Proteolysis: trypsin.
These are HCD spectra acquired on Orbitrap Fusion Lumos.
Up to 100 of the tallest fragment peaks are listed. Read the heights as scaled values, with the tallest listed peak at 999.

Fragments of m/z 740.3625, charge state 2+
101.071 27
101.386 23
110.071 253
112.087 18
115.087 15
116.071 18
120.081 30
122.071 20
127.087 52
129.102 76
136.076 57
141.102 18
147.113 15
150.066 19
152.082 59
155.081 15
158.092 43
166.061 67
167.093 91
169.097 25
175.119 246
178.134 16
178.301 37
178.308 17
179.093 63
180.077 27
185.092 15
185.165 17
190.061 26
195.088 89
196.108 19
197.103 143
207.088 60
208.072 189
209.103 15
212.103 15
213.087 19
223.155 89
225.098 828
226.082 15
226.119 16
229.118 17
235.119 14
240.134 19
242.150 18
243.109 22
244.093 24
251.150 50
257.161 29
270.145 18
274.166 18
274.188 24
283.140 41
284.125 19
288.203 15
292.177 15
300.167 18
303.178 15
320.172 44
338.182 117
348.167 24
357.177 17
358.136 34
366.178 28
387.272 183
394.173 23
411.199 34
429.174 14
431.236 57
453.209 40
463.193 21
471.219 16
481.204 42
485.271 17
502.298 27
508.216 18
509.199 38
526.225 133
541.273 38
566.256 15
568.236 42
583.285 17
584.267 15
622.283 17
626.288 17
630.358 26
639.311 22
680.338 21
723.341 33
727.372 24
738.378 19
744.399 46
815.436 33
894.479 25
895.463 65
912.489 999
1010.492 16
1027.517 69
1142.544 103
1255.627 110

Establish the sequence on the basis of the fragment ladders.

A neutral mass of 1478.710 Da follows from the precursor at m/z 740.3625 with charge 2+.

y-ion series, C-terminus onward, starting at 19.018 (water plus a proton):
y1 175.119: +156.101 = R
y2 274.188: +99.069 = V
y3 387.272: +113.084 = L/I
y4 502.298: +115.026 = D
y5 630.358: +128.060 = Q
y6 744.399: +114.041 = N
y7 815.436: +71.037 = A
y8 912.489: +97.053 = P
y9 1027.517: +115.028 = D
y10 1142.544: +115.027 = D
y11 1255.627: +113.083 = L/I
From the end of the y ladder to the whole peptide (MH+): 224.09 = a gap that could be H + S

b ions: N-terminus first, starting mass one proton (1.007):
b2 225.098: +224.091 = a gap that could be H + S
b3 338.182: +113.084 = L/I
b4 453.209: +115.027 = D
b5 568.236: +115.027 = D

Reading, N- to C-terminus: [224.091 Da]LDDPANQDLVR (unresolved stretches are given as masses). Leu and Ile weigh the same, so both are written L.

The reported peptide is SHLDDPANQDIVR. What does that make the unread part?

- SH: calculated 224.091, observed 224.091
Total: 1478.711 Da calculated, 1478.710 Da from the precursor.

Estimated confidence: very high, 99%
Ion assignments: y1 +R = 175.119 | y2 +V = 274.188 | y3 +I = 387.272 | y4 +D = 502.298 | y5 +Q = 630.358 | y6 +N = 744.399 | y7 +A = 815.436 | y8 +P = 912.489 | y9 +D = 1027.517 | y10 +D = 1142.544 | y11 +L = 1255.627 | b2 +SH = 225.098 | b3 +L = 338.182 | b4 +D = 453.209 | b5 +D = 568.236 | y1-NH3 = 158.092 | y2-NH3 = 257.161 | y4-NH3 = 485.271 | y6-NH3 = 727.372 | y8-H2O = 894.479 | y8-NH3 = 895.463 | y9-NH3 = 1010.492 | b2-H2O = 207.088 | b3-H2O = 320.172 | b9-NH3^2 = 481.204 | a2 = 197.103 | internal-PA-CO = 141.102 | internal-PA = 169.097 | internal-DP-CO = 185.092 | internal-DP = 213.087 | internal-HL-CO = 223.155 | internal-LD = 229.118 | internal-NQ = 243.109 | internal-QD = 244.093 | internal-HL = 251.150 | internal-PAN = 283.140 | internal-DPA = 284.125 | internal-QDI = 357.177 | internal-NQD = 358.136 | internal-HLD = 366.178 | internal-PANQ = 411.199 | internal-ANQD = 429.174 | internal-NQDI = 471.219 | internal-PANQD = 526.225 | internal-PANQDI = 639.311 | imm Q = 101.071 | imm H = 110.071 | imm R-NH3 = 112.087